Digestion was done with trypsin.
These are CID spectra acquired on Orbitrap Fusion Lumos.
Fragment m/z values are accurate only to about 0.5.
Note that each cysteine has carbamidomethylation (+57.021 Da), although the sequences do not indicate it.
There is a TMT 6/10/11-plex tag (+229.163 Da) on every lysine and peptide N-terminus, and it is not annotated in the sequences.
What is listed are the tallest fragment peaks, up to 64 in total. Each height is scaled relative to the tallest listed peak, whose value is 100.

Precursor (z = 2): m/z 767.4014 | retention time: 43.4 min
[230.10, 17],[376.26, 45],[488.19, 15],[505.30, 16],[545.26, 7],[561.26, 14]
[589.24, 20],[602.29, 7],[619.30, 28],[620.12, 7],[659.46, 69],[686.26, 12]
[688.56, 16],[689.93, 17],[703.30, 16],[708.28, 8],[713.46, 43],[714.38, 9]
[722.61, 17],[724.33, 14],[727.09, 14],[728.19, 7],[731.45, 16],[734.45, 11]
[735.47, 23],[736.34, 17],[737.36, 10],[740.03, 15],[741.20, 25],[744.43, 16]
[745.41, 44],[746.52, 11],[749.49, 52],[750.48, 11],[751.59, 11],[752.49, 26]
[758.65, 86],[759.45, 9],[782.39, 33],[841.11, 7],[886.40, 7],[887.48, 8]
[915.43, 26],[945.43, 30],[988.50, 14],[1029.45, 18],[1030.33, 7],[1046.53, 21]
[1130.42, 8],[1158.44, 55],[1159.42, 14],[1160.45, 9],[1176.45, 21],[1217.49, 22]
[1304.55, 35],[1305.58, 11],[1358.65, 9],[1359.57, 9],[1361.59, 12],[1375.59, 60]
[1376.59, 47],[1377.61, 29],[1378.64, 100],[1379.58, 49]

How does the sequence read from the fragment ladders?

The precursor has m/z 767.4014 and charge 2+, which gives a neutral mass of 1532.788 Da.

y ladder, read from the C-terminal end, beginning with water plus a proton (19.018):
y1 376.26: +357.24 = K(+229.16)
y2 505.30: +129.04 = E
y3 619.30: +114.00 = N
y4 782.39: +163.09 = Y
y5 945.43: +163.04 = Y
y6 1046.53: +101.10 = T
y8 1217.49: +170.96 = possibly G + N (order not shown)
How far from the last y ion to MH+? 316.31 = S with the terminal +229.16

From the N-terminus, the b series, with one proton (1.007) as its origin:
b? 488.19: +487.18 = maybe E + E, after taking off the terminal +229.16
b? 589.24: +101.05 = T
b? 752.49: +163.25 = Y
b? 915.43: +162.94 = Y
b? 1029.45: +114.02 = N
b? 1158.44: +128.99 = E
MH+ minus water minus the last b ion: 357.34 = K(+229.16)

Combined: S{170.96}TYYNEK. These steps give only the mass of each gap.

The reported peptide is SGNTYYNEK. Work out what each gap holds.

170.96 Da is GN, whose residues add up to 171.064.
The peptide's calculated mass is 1532.788 Da.

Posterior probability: 0.99
Peak annotations: y(1) 376.26, b(3) 488.19, y(2) 505.30, a(4) 561.26, b(4) 589.24, y(3)-17 602.29, y(3) 619.30, y(3) M+1 620.12, a(5) 724.33, b(5) 752.49, p-18^2+ 758.65, y(4) 782.39, a(6) 887.48, b(6) 915.43, y(5) 945.43, b(7) 1029.45, b(7) M+1 1030.33, y(6) 1046.53, a(8) 1130.42, b(8) 1158.44, b(8) M+1 1159.42, y(8) 1217.49